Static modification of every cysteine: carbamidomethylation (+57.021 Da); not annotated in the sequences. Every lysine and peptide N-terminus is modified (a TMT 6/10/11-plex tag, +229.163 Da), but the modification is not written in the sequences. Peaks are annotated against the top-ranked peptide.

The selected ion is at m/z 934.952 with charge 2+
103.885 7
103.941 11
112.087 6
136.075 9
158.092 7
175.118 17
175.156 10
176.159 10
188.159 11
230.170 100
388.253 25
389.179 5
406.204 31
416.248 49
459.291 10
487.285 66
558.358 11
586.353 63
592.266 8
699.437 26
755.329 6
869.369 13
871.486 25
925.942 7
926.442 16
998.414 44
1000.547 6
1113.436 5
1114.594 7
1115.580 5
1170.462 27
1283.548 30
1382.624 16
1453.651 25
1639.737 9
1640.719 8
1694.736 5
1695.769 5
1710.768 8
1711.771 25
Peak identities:
ion	m/z
immonium R-17	112.087
immonium Y	136.075
y1-17	158.092
y1	175.118
intact tag	230.170
a1	388.253
y4-17	389.179
y4	406.204
b1	416.248
a2	459.291
b2	487.285
a3	558.358
b3	586.353
y6	592.266
b4	699.437
y7	755.329
y8	869.369
b6	871.486
precursor-18(2+)	925.942
precursor-17(2+)	926.442
y9	998.414
y10	1113.436
y11	1170.462
y12	1283.548
y13	1382.624
y14	1453.651
Proposed sequence: WAVIGDENYGEGSSR, probability 99%
Modified residues: only the fixed ones
Formula: C78[13C]4H122N21[15N]O28
Cleavages seen: 11 of 14
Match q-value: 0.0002
Protein: Aconitate hydratase, mitochondrial (ACO2, Q8AYI3)
Residues: 659-673
Organism: Gallus gallus

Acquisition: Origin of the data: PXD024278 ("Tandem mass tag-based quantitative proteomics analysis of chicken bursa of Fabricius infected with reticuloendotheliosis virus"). Origin (species): Gallus gallus. The proteins were cleaved with trypsin. The peptide ions were fragmented by HCD; the mass spectrometer was Q Exactive Plus.